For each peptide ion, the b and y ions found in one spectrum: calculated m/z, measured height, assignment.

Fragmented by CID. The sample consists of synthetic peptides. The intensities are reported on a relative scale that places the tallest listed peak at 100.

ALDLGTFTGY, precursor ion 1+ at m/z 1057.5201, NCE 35
300.155	1	b3
340.150	4	y3
413.239	3	b4
470.261	7	b5
487.219	9	y4
571.309	24	b6
588.266	10	y5
645.288	23	y6
718.377	73	b7
758.372	39	y7
819.425	100	b8
873.399	24	y8
876.446	74	b9
986.483	1	y9

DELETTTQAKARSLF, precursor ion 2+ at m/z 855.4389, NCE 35
245.077	8	b2
279.170	1	y2
358.161	18	b3
366.202	1	y3
396.740	2	y7^2+
460.769	1	y8^2+
487.203	15	b4
511.293	10	y9^2+
522.303	43	y4
559.272	1	b10^2+
561.817	8	y10^2+
588.251	13	b5
593.341	91	y5
594.791	31	b11^2+
612.341	49	y11^2+
672.841	71	b12^2+
676.862	21	y12^2+
689.299	9	b6
716.357	22	b13^2+
721.436	63	y6
733.404	86	y13^2+
772.899	53	b14^2+
790.346	7	b7
792.473	83	y7
797.925	100	y14^2+
918.405	9	b8
920.531	48	y8
989.442	25	b9
1021.579	74	y9
1117.537	3	b10
1122.627	60	y10
1188.574	29	b11
1223.674	61	y11
1344.675	4	b12
1352.717	21	y12
1431.707	1	b13
1465.801	3	y13
1544.792	1	b14

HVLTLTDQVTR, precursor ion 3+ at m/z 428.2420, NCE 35
175.119	14	y1
188.121	1	y3^2+
226.137	3	b4^2+
237.135	2	b2
252.150	5	y4^2+
276.167	31	y2
282.679	6	b5^2+
309.664	22	y5^2+
333.203	24	b6^2+
350.219	4	b3
360.188	31	y6^2+
375.235	33	y3
390.716	15	b7^2+
416.730	100	y7^2+
451.266	7	b4
454.745	13	b8^2+
467.254	1	y8^2+
503.294	23	y4
504.280	50	b9^2+
523.796	1	y9^2+
554.803	12	b10^2+
564.350	30	b5
573.330	2	y10^2+
618.321	14	y5
665.398	13	b6
719.368	5	y6
780.425	3	b7
832.452	1	y7
908.484	3	b8
1007.552	1	b9

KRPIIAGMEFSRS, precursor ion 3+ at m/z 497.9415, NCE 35
143.105	1	b2^2+
175.095	2	y3^2+
191.632	1	b3^2+
248.174	1	b4^2+
262.151	7	y2
285.203	5	b2
304.716	12	b5^2+
313.151	6	y5^2+
340.234	16	b6^2+
349.183	32	y3
368.745	20	b7^2+
378.671	22	y6^2+
382.256	6	b3
407.182	3	y7^2+
434.265	85	b8^2+
442.700	15	y8^2+
495.340	1	b4
555.784	2	y10^2+
572.321	38	b10^2+
604.311	7	y11^2+
608.424	44	b5
615.837	9	b11^2+
625.294	100	y5
679.461	29	b6
682.361	66	y12^2+
693.887	98	b12^2+
736.483	23	b7
756.334	21	y6
813.356	39	y7
867.523	13	b8
884.393	13	y8
996.566	2	b9
997.477	2	y9

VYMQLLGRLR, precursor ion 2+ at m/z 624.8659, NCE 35
175.119	5	y1
263.139	72	b2
288.203	25	y2
307.708	4	y5^2+
364.250	10	y6^2+
394.180	17	b3
428.280	25	y7^2+
444.304	8	y3
481.268	7	b8^2+
493.800	100	y8^2+
501.326	49	y4
522.238	19	b4
575.332	87	y9^2+
614.410	45	y5
635.322	15	b5
727.494	39	y6
748.406	11	b6
805.428	4	b7
855.552	22	y7
961.529	72	b8
986.593	25	y8
1074.613	77	b9
1149.656	2	y9

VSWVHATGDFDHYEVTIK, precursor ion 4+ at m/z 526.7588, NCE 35
181.126	1	y3^2+
187.108	48	b2
230.660	1	y4^2+
260.197	1	y2
295.181	1	y5^2+
297.164	1	y7^3+
305.161	7	b5^2+
335.506	1	y8^3+
340.679	3	b6^2+
361.245	3	y3
373.187	8	b3
376.713	2	y6^2+
384.529	1	y9^3+
391.203	3	b7^2+
419.714	1	b8^2+
445.243	20	y7^2+
451.539	12	b12^3+
460.313	9	y4
472.255	3	b4
477.227	5	b9^2+
502.756	6	y8^2+
505.893	5	b13^3+
544.927	100	y14^3+
550.762	1	b10^2+
576.290	57	y9^2+
589.356	9	y5
608.275	6	b11^2+
609.314	9	b5
633.804	2	y10^2+
653.307	2	b17^3+
668.987	23	y17^3+
676.805	3	b12^2+
680.352	2	b6
752.419	14	y6
758.336	1	b13^2+
781.399	2	b7
816.886	60	y14^2+
838.421	1	b8
866.420	15	y15^2+
872.392	4	b15^2+
889.478	2	y7
953.448	1	b9
1004.505	1	y8
1100.516	1	b10
1151.573	1	y9
1424.669	1	y12
1495.706	1	y13

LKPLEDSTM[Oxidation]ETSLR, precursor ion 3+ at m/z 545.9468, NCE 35
170.123	1	b3^2+
175.119	1	y1
188.121	1	y3^2+
226.665	1	b4^2+
238.645	1	y4^2+
242.186	14	b2
288.203	2	y2
291.186	1	b5^2+
303.166	1	y5^2+
339.239	1	b3
375.235	9	y3
376.684	9	y6^2+
392.216	1	b7^2+
427.208	5	y7^2+
442.740	1	b8^2+
452.323	3	b4
470.724	2	y8^2+
476.283	11	y4
516.258	5	b9^2+
528.237	27	y9^2+
580.779	11	b10^2+
581.366	11	b5
592.759	3	y10^2+
605.325	17	y5
631.303	5	b11^2+
649.301	1	y11^2+
674.819	1	b12^2+
696.393	3	b6
697.827	100	y12^2+
731.361	1	b13^2+
752.361	8	y6
761.875	2	y13^2+
783.425	2	b7
853.408	1	y7
884.472	4	b8
940.440	1	y8
1031.508	1	b9
1055.467	1	y9
1160.550	1	b10
1184.510	1	y10
1297.594	1	y11

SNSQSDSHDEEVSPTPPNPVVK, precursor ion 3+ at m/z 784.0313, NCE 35
246.181	1	y2
278.676	1	y5^2+
289.114	1	b3
327.203	1	y6^2+
375.729	22	y7^2+
417.173	13	b4
422.165	1	b8^2+
426.253	3	y8^2+
442.302	4	y4
474.779	58	y9^2+
504.205	1	b5
518.295	20	y10^2+
544.200	1	b10^2+
556.345	1	y5
567.830	1	y11^2+
608.721	9	b11^2+
619.232	1	b6
632.351	2	y12^2+
653.398	10	y6
658.255	36	b12^2+
696.872	1	y13^2+
701.771	100	b13^2+
706.264	1	b7
750.298	83	b14^2+
750.451	83	y7
754.386	1	y14^2+
800.822	34	b15^2+
822.915	1	y15^2+
843.323	2	b8
851.499	10	y8
866.431	2	y16^2+
897.874	1	b17^2+
923.945	1	y17^2+
948.551	83	y9
954.896	6	b18^2+
967.461	3	y18^2+
1003.422	2	b19^2+
1031.490	1	y19^2+
1035.583	25	y10
1052.956	4	b20^2+
1075.006	2	y20^2+
1087.392	3	b10
1134.652	1	y11
1216.435	6	b11
1263.694	1	y12
1315.503	26	b12
1402.535	39	b13
1499.588	1	b14
1507.764	1	y14
1600.636	2	b15

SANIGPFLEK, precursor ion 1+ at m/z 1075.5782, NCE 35
386.203	1	b4
389.239	9	y3
443.225	1	b5
536.308	4	y4
540.278	1	b6
633.361	53	y5
687.346	4	b7
690.382	100	y6
800.430	9	b8
803.466	39	y7
917.509	35	y8
929.473	15	b9
988.546	2	y9

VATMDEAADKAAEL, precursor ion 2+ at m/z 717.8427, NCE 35
261.145	5	y2
272.160	2	b3
332.182	2	y3
359.193	1	y7^2+
394.711	1	y8^2+
403.201	2	b4
403.219	2	y4
459.232	1	y9^2+
518.228	4	b5
531.314	7	y5
552.255	11	b11^2+
582.266	1	y11^2+
587.774	20	b12^2+
632.790	6	y12^2+
646.341	8	y6
647.271	6	b6
652.295	100	b13^2+
718.308	1	b7
788.415	5	y8
789.345	9	b8
904.372	9	b9
917.457	4	y9
1032.467	13	b10
1032.484	13	y10
1103.504	15	b11
1163.525	3	y11
1174.541	41	b12
1264.573	1	y12
1303.583	4	b13
1335.610	1	y13

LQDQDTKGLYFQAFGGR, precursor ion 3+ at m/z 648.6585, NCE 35
218.619	1	y4^2+
232.140	1	y2
242.150	8	b2
254.137	1	y5^2+
289.162	6	y3
318.167	1	y6^2+
357.177	3	b3
391.701	4	y7^2+
415.206	1	b7^2+
436.230	23	y4
443.717	1	b8^2+
473.233	5	y8^2+
485.235	2	b4
500.259	3	b9^2+
507.267	28	y5
529.775	1	y9^2+
558.285	2	y10^2+
581.791	4	b10^2+
600.262	4	b5
622.333	2	y11^2+
635.326	17	y6
655.325	2	b11^2+
672.857	5	y12^2+
701.310	3	b6
719.354	12	b12^2+
730.370	4	y13^2+
754.873	13	b13^2+
782.394	16	y7
794.399	11	y14^2+
828.407	5	b14^2+
829.405	3	b7
851.913	100	y15^2+
856.918	1	b15^2+
885.428	1	b16^2+
886.427	2	b8
915.942	3	y16^2+
945.458	8	y8
999.511	6	b9
1058.542	1	y9
1115.563	1	y10
1162.574	6	b10
1243.658	1	y11
1309.642	1	b11
1344.706	1	y12
1437.701	1	b12
1508.738	1	b13
1587.791	1	y14